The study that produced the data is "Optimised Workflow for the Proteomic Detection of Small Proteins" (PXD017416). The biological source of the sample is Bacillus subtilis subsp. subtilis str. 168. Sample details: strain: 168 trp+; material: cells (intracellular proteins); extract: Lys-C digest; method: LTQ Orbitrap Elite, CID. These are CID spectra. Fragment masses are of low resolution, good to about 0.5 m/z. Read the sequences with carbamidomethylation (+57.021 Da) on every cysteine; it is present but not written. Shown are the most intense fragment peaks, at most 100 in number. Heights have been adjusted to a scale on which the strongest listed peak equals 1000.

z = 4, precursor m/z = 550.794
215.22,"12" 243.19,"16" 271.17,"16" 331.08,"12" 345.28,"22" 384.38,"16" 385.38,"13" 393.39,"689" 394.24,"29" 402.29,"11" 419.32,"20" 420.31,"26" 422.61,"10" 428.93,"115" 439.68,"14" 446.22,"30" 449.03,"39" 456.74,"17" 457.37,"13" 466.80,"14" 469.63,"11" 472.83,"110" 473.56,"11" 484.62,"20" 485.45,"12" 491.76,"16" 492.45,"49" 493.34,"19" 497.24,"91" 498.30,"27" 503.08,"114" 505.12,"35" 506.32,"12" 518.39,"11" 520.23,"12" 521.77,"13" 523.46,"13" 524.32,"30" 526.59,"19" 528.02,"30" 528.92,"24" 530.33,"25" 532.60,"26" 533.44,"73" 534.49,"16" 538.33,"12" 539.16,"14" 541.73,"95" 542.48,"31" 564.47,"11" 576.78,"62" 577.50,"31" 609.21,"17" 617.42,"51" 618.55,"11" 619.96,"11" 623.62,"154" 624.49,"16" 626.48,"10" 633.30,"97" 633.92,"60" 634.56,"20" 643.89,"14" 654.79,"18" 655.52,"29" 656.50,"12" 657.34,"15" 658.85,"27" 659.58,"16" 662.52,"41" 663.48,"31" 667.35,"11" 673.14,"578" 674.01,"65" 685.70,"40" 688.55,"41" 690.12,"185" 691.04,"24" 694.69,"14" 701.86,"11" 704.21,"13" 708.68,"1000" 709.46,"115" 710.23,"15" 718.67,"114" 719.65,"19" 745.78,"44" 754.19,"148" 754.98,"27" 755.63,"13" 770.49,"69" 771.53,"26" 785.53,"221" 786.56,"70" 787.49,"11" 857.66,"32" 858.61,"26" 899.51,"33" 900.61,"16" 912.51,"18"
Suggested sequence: SRYGLIHDVFGVAPADQNIK
Confidence: near certain
PTMs: none; Matched intensity: 52%; Backbone bonds with an ion: 6 of 19; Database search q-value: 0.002; Measured neutral mass: 2199.147 Da; Order taken from the database: S1-L5, I6-G11, D16-K20
Fragment assignments: 708.68 b13^2, 393.39 y7^2, 673.14 b12^2, 785.53 y7, 623.62 b11^2, 428.93 y8^2, 472.83 b13^3, 786.56 y7 isotope, 617.42 y5, 688.55 y6, 577.50 b5, 618.55 y5 isotope